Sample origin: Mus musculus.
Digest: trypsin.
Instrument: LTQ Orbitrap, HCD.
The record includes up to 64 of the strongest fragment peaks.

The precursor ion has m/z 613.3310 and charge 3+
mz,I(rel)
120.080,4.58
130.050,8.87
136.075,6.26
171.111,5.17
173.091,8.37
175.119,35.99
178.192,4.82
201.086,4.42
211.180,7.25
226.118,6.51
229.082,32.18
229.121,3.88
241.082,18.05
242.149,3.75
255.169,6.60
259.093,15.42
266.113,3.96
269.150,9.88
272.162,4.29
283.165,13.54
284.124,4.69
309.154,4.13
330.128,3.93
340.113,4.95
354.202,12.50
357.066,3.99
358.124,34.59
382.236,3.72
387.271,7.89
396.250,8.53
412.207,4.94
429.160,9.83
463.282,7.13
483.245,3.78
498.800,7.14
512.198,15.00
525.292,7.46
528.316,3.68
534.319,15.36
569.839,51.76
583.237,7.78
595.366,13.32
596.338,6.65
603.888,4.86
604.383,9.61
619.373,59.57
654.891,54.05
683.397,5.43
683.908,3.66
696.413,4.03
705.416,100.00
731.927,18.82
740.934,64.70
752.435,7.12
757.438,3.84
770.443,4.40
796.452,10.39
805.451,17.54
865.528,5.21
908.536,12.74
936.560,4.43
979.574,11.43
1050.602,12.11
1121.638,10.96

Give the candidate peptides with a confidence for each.
(+42.01)-GEEATAVAAAGVRPELVR - very high, 99%

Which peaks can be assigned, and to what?
| m/z | ion |
|---|---|
| 175.119 | y1 |
| 387.271 | y3 |
| 463.282 | y8++ |
| 498.800 | y9++ |
| 534.319 | y10++ |
| 569.839 | y11++ |
| 619.373 | y12++ |
| 654.891 | y13++ |
| 705.416 | y14++ |
| 740.934 | y15++ |
| 805.451 | y16++ |
| 229.082 | b2 |
| 358.124 | b3 |
| 429.160 | b4 |
| 596.338 | y5-NH3 |
| 752.435 | y6-NH3 |
| 908.536 | y8-NH3 |
| 979.574 | y9-NH3 |
| 1050.602 | y10-NH3 |
| 1121.638 | y11-NH3 |
| 696.413 | y14-H2O++ |
| 731.927 | y15-H2O++ |
| 796.452 | y16-H2O++ |
| 340.113 | b3-H2O |
| 512.198 | b5-H2O |
| 583.237 | b6-H2O |
| 201.086 | a2 |
| 330.128 | a3 |
| 171.111 | internal AV |
| 173.091 | internal AT |
| 241.082 | internal EE-H2O |
| 242.149 | internal AVA |
| 259.093 | internal EE |
| 272.162 | internal TAV |

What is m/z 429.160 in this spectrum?
At m/z 429.160 the ion is b4, which denotes the first 4 residues (GEEA), charge 1+.

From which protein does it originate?
E3 ubiquitin-protein ligase NHLRC1 (Nhlrc1, Q8BR37), residues 2 to 19.

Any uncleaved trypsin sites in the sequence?
Zero.

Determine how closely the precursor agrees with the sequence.
The calculated m/z is 613.3304, so the error is +1.0 ppm.